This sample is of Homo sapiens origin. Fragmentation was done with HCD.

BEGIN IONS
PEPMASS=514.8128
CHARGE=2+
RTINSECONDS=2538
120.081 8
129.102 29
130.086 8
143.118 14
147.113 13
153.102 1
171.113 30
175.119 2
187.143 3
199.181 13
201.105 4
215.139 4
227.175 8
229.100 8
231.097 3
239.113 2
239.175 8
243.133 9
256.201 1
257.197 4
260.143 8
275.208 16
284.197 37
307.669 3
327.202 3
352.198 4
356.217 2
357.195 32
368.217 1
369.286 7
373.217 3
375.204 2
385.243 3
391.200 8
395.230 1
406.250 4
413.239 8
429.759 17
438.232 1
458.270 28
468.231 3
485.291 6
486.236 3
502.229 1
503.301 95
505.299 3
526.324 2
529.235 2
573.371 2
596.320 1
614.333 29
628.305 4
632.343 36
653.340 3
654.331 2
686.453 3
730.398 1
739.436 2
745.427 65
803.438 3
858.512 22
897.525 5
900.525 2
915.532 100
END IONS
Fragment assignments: 147.113 [y1 +K]; 275.208 [y2 +K]; 406.250 [y3 +M]; 503.301 [y4 +P]; 632.343 [y5 +E]; 745.427 [y6 +L]; 373.217 [y6++]; 858.512 [y7 +L]; 429.759 [y7++]; 915.532 [y8 +G]; 458.270 [y8++]; 171.113 [b2 +IG]; 284.197 [b3 +L]; 526.324 [b5 +LE]; 129.102 [y1-H2O]; 130.086 [y1-NH3]; 257.197 [y2-H2O]; 485.291 [y4-H2O]; 614.333 [y5-H2O]; 307.669 [y5-H2O++]; 897.525 [y8-H2O]; 153.102 [b2-H2O]; 143.118 [a2]; 256.201 [a3]; 199.181 [internal LL-CO]; 201.105 [internal PM-CO]; 215.139 [internal LE-CO]; 227.175 [internal LL]; 229.100 [internal PM]; 243.133 [internal LE]; 260.143 [internal MK]; 356.217 [internal LLE]; 357.195 [internal PMK]; 413.239 [internal GLLE]; 486.236 [internal EPMK]
Ranked matches:
1. IGLLEPMKK (almost certain)
Chemical formula: C47H85N11O12S | Calculated mass: 1027.6100 Da | Mass error: +1.0 ppm | Order not fixed by the main ion series: none